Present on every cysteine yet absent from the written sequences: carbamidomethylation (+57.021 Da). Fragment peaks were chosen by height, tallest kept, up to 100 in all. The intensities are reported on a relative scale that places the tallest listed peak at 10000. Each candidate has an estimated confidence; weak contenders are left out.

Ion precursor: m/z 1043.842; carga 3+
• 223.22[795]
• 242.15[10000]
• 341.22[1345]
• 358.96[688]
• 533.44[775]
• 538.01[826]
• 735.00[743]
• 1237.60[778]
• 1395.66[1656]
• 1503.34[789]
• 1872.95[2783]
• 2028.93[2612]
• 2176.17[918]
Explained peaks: 1872.95 y18 | 1237.60 y23²⁺ | 242.15 b2 | 341.22 b3
Peptide call: LQVAEDAQTWDPATQKWKDAGPDATATSK
Estimated confidence: low, 60%
Alternative assignments: nothing close
Observed mass: 3128.504 Da

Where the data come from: Material from Nitrososphaera viennensis EN76 was analysed. Sample conditions: strain: EN76; material: cells; treatment: copper limitation (TETA chelator); time: 13 days; extract: TRIzol protein extract. Protein cleavage by trypsin. Acquired on Q Exactive Plus. Peaks come from MaxQuant's processed lists, in which most multiply charged fragments are given as 1+.